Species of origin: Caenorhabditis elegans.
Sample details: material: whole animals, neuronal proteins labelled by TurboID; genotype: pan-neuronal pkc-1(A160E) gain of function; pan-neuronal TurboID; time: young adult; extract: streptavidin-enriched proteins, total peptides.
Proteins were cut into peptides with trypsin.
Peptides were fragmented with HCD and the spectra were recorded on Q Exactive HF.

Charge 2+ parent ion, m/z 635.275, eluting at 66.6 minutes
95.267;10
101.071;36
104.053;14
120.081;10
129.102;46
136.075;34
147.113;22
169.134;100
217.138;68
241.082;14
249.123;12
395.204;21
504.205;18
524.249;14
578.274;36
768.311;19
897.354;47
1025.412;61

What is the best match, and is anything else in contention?
LMQEDEEGYR, 99%

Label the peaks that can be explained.
395.204 = y3, 524.249 = y4, 768.311 = y6, 897.354 = y7, 1025.412 = y8, 504.205 = y8-H2O^2+, 217.138 = a2, 101.071 = Imm-Q, 104.053 = Imm-M, 136.075 = Imm-Y

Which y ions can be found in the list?
y3, y4, y6, y7 and y8.

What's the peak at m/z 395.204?
Peak m/z 395.204 -> y3: the last 3 residues (GYR), charge 1+.

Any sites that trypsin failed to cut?
Missed cleavages: none.